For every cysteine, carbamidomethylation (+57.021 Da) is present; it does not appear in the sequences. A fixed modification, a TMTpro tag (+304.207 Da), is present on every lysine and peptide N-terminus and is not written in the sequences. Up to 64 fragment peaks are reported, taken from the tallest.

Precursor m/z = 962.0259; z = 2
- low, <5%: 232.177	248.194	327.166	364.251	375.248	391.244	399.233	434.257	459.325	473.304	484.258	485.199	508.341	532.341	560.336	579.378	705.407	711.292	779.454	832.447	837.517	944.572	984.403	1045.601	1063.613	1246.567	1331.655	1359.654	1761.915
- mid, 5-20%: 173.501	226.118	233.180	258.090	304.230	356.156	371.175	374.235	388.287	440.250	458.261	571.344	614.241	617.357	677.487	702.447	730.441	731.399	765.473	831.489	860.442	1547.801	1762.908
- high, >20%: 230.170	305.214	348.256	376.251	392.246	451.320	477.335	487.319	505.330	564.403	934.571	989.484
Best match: APSGNEEPCLLK
Certainty: near certain, 99%
Next best: none
Modified residues: only the fixed ones; Molecular formula: C71[13C]14H141N17[15N]4O26S; Calculated mass: 1922.0428 Da; Intensity explained: 50%; Cleavages seen: 11 of 11; Neutral mass: 1922.037 Da; Order not fixed by the main ion series: none
Fragment annotation:
376.251 b1
934.571 y5
451.320 y1
305.214 tag ion
348.256 a1
989.484 b7
564.403 y2
1547.801 y11
860.442 b6
614.241 PSGNEE internal
677.487 y3
371.175 PCL internal
731.399 b5
258.090 PC internal
356.156 PSGN internal
617.357 b4
560.336 b3
1359.654 b10
837.517 y4
485.199 PSGNE internal
532.341 a3
1063.613 y6
1246.567 b9
473.304 b2
1045.601 y6-H2O
484.258 PCLL internal
1331.655 a10
832.447 a6

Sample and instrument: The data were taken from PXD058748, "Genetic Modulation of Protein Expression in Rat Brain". The sample is from Rattus norvegicus. Protease for the digest: trypsin. Peptides were fragmented with HCD and the spectra were recorded on Orbitrap Fusion.